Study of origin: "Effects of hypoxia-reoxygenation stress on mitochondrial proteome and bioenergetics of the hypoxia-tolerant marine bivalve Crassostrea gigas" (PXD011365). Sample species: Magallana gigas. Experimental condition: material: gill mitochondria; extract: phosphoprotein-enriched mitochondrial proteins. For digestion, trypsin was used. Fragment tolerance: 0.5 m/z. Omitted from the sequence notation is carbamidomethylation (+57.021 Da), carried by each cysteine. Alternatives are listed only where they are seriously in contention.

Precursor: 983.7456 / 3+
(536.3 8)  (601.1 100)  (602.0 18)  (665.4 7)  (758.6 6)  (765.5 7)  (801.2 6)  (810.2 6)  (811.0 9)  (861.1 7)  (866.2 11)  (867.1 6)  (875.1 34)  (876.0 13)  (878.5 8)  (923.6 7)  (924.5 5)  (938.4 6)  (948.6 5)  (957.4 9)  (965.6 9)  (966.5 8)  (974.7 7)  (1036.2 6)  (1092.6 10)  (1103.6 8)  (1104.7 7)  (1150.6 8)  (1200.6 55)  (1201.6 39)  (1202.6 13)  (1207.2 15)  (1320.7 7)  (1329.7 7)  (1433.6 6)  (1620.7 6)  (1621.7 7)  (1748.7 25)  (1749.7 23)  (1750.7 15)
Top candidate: KPDDWDDEMDGEWEPPQIDNPEYK with an M+1 precursor - strong
Modified residues: none
Monoisotopic mass: 2947.2130 Da
Cleavages seen: 8 of 23
Measured neutral mass: 2948.215 Da (M+1 peak)
Residues whose order the peaks leave open: K1-E8, M9-E12, P16-Q17, D19-N20, P21-K24
Interpreted peaks: 536.3 y4, 601.1 y10²⁺, 665.4 y11²⁺, 758.6 y12²⁺, 765.5 y6, 866.2 b14-H2O²⁺, 875.1 b14²⁺, 878.5 y7, 923.6 b15²⁺, 965.6 y16-H2O²⁺, 974.7 y16²⁺, 1036.2 b17²⁺, 1092.6 b18²⁺, 1103.6 y9, 1104.7 y9 M+1, 1200.6 y10, 1201.6 y10 M+1, 1207.2 b20²⁺, 1329.7 y11, 1433.6 b12, 1748.7 b14, 1749.7 b14 M+1